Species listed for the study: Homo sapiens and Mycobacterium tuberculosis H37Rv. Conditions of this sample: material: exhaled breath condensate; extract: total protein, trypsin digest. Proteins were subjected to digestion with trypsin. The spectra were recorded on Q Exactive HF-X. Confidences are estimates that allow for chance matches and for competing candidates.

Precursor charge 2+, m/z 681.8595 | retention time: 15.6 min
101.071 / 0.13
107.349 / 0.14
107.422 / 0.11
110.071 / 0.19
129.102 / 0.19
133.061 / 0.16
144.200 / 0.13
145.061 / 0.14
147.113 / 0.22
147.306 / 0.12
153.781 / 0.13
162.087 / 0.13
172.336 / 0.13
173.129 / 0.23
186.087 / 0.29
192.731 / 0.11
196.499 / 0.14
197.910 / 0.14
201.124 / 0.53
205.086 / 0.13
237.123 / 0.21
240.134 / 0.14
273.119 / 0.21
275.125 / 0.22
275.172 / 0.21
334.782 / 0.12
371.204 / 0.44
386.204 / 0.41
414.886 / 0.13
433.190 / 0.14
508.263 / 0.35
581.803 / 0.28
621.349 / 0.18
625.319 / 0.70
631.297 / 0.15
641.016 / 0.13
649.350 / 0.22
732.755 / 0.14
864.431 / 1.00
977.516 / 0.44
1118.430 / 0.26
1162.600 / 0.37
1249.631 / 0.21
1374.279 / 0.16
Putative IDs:
1. ISGQINELHHSK: 99%
Molecular formula: C58H95N19O19; Matched intensity: 67%; Cleavages seen: 8 of 11; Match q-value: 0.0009; From protein: Superoxide dismutase [Fe] (sodB, P9WGE7); Position in protein: 20-31; Organism: Mycobacterium tuberculosis; Observed mass: 1361.704 Da; Residues whose order the peaks leave open: G3-Q4, N6-E7, H10-S11
Ion assignments: 147.113 y1 | 371.204 y3 | 508.263 y4 | 621.349 y5 | 864.431 y7 | 977.516 y8 | 1162.600 y10 | 581.803 y10++ | 1249.631 y11 | 625.319 y11++ | 201.124 b2 | 386.204 b4 | 129.102 y1-H2O | 240.134 b3-H2O | 173.129 a2 | 145.061 int(SG) | 186.087 int(GQ) | 273.119 int(SGQ) | 275.125 int(HH) | 101.071 immonium Q | 110.071 immonium H